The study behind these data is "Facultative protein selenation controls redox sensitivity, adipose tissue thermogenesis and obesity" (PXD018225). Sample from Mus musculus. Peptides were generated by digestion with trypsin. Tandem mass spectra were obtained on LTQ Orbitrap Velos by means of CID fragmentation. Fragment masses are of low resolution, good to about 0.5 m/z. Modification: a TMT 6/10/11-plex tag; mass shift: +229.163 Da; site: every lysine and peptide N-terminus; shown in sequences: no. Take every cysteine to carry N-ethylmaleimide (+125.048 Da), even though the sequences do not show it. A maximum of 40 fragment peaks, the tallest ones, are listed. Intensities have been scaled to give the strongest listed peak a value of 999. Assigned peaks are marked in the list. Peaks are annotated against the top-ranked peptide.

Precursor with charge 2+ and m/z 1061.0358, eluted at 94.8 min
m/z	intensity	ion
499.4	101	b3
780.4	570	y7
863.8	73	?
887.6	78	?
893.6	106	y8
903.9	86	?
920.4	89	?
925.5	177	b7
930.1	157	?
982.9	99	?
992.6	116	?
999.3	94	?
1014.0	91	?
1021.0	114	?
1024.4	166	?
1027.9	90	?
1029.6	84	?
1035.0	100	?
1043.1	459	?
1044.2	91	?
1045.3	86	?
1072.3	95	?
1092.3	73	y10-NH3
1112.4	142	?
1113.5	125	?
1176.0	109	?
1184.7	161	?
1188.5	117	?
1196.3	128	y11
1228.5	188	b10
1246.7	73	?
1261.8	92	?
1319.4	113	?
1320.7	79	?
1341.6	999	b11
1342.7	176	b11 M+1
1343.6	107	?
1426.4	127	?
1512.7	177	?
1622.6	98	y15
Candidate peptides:
#1 LGVPTEVSTDIPEMDTST (0.90)
Mods: only the fixed ones | Monoisotopic mass: 2120.0398 Da | Error: +8.1 ppm | Share of listed intensity explained: 42% | Bond coverage: 4 of 17 | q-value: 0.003